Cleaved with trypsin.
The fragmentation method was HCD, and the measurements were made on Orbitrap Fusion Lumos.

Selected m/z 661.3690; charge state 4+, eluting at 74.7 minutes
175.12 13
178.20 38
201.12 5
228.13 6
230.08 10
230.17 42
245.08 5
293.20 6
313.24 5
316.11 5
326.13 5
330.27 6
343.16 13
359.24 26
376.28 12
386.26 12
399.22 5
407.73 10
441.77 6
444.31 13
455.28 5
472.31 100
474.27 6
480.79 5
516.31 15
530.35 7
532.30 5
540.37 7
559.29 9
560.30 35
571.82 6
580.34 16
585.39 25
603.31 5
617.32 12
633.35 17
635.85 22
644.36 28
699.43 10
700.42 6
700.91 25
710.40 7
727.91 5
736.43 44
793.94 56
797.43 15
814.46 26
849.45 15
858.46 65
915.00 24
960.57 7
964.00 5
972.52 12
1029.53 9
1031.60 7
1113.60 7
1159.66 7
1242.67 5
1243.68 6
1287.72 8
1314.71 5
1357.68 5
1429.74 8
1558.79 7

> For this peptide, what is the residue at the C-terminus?
Arginine, written R.

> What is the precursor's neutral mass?
The expression (m/z − 1.00728) × 4 evaluates to 2641.447 Da.

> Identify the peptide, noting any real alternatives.
1. NK[TMT6plex]LNDLEDALQQAK[TMT6plex]EDLAR [near certain, 99%]

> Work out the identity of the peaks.
472.31 is b2, 858.46 is y13++, 793.94 is y12++, 736.43 is y11++, 230.17 is cleaved tag, 644.36 is y9++, 359.24 is y3, 814.46 is b5, 585.39 is b3, 700.91 is y10++, 915.00 is y14++, 635.85 is y9-NH3++, 580.34 is y8++, 516.31 is y7++, 849.45 is y13-H2O++, 797.43 is b5-NH3, 444.31 is a2, 343.16 is int(LND), 175.12 is y1, 972.52 is y15++, 230.08 is int(ND), 699.43 is b4, 407.73 is b5++, 1029.53 is y16++, 1287.72 is y9, 1159.66 is y8, 960.57 is y6, 1031.60 is y7, 571.82 is y8-NH3++, 228.13 is int(LN), 474.27 is y4, 700.42 is int(K[TMT6plex]LND), 293.20 is b3++, 727.91 is y11-NH3++, 399.22 is b5-NH3++, 603.31 is y5, 316.11 is int(EDA), 480.79 is y6++, 455.28 is b2-NH3, 964.00 is y15-NH3++, 245.08 is int(ED)

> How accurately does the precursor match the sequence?
Theory gives m/z 661.3683; the error is then +1.1 ppm.

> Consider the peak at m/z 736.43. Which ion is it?
Identity of m/z 736.43: y11++ - the last 11 residues (ALQQAKEDLAR), charge 2+.